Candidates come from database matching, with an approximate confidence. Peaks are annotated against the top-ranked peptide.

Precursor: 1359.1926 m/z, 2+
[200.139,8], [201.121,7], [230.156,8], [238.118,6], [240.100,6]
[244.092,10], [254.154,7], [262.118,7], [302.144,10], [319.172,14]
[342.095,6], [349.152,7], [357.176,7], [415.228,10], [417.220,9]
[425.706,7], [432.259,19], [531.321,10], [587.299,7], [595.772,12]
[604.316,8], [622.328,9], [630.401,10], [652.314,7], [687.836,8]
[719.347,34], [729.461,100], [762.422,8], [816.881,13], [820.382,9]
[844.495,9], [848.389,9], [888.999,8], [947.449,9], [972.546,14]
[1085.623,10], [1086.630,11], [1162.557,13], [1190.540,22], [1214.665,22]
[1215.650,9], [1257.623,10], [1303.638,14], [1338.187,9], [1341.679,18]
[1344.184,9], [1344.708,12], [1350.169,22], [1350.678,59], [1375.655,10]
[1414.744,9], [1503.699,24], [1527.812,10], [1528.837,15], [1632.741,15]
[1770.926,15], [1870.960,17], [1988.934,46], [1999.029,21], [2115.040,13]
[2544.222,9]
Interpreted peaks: y3 +GSR at 319.172 | y4 +I at 432.259 | y5 +V at 531.321 | y6 +V at 630.401 | y7 +V at 729.461 | y8 +D at 844.495 | y10 +GA at 972.546 | y11 +L at 1085.623 | y12 +E at 1214.665 | y14 +AE at 1414.744 | y15 +L at 1527.812 | y17 +NE at 1770.926 | y19 +EV at 1999.029 | b2 +[Carbamidomethyl]-FG at 262.118 | b3 +S at 349.152 | b5 +VR at 604.316 | b6 +D at 719.347 | b7 +E at 848.389 | b8 +V at 947.449 | b10 +NE at 1190.540 | b11 +L at 1303.638 | b12++ +A at 687.836 | b13 +E at 1503.699 | b14 +E at 1632.741 | b14++ at 816.881 | b18 at 1988.934 | y3-NH3 at 302.144 | y4-NH3 at 415.228 | b5-NH3 at 587.299 | prec-H2O++ at 1350.169 | prec-NH3++ at 1350.678 | internal NE at 244.092 | internal NEL at 357.176 | y11 isotope at 1086.630
Putative peptide: [Carbamidomethyl]-FGSVRDEVNELAEELGADVVVIGSR
ID confidence: leaning
Precursor neutral mass: 2716.371 Da

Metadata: The analysed material came from Escherichia coli. The proteins had been digested by trypsin. The instrument in this experiment was Q Exactive; ions were fragmented by HCD.